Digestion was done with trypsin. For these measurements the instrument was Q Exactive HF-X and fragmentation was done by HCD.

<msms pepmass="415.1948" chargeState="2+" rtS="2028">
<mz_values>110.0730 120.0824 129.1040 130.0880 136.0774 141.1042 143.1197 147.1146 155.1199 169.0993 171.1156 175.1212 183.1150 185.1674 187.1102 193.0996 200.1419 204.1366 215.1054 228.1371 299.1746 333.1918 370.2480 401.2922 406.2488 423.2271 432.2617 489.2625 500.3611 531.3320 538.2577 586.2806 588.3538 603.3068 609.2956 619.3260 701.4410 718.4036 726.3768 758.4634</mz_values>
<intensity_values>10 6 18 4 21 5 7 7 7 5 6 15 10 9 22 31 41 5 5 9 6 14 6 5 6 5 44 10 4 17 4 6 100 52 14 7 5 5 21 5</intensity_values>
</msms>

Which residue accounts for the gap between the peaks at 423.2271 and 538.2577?
The gap amounts to 115.0306; the matching residue is aspartate (D) at residue mass 115.0269.

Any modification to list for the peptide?
No, nothing to report.

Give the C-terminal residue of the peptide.
Lysine (K)

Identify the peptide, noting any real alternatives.
GYADFEK
Chance of being right: 98%
Other candidates: none

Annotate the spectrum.
120.0824 -> immonium F, 130.0880 -> y1-NH3, 136.0774 -> immonium Y, 147.1146 -> y1, 193.0996 -> a2, 423.2271 -> y3, 538.2577 -> y4, 609.2956 -> y5

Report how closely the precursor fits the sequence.
The deviation from the calculated m/z of 415.1900 is +11.6 ppm.

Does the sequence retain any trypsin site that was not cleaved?
No.

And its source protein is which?
LemA family protein (KII88_04470, A0AB35FZH8, Leuconostoc gelidum), residues 58 to 64; the same sequence is also encoded elsewhere (other genes: 1).

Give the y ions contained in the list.
y1, y3, y4 and y5.